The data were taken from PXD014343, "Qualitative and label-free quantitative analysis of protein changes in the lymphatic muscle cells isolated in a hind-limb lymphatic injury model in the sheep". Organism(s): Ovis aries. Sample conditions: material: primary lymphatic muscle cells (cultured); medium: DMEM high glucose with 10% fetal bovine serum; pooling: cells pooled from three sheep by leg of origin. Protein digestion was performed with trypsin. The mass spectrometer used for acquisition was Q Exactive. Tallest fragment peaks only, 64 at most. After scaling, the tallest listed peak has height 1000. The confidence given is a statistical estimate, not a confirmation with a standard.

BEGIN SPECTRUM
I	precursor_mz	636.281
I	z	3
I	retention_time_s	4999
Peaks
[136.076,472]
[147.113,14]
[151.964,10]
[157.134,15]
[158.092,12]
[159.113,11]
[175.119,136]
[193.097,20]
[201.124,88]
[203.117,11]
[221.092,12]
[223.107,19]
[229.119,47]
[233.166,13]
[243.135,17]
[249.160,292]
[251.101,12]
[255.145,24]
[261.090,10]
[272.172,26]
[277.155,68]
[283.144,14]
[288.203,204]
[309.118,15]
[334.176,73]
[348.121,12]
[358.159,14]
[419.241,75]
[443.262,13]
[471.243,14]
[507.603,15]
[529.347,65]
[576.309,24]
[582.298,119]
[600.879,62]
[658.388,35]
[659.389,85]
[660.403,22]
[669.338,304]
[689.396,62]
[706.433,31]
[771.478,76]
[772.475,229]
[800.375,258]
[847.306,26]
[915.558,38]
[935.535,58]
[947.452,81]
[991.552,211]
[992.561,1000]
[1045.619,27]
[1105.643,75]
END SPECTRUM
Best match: ESQGNESDLFMSYFPR
Conf.: firm, 99%
Modified residues: none | Calculated mass: 1905.8203 Da | Backbone bonds with an ion: 8 of 15 | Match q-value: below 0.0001 | Neutral mass: 1905.821 Da
Fragment annotation:
imm Y	136.08
y1-NH3	158.09
y1	175.12
y2-NH3	255.15
y2	272.17
y4-NH3 2+	283.14
y3	419.24
y4	582.30
y5	669.34
y6	800.38
b8	847.31
y7	947.45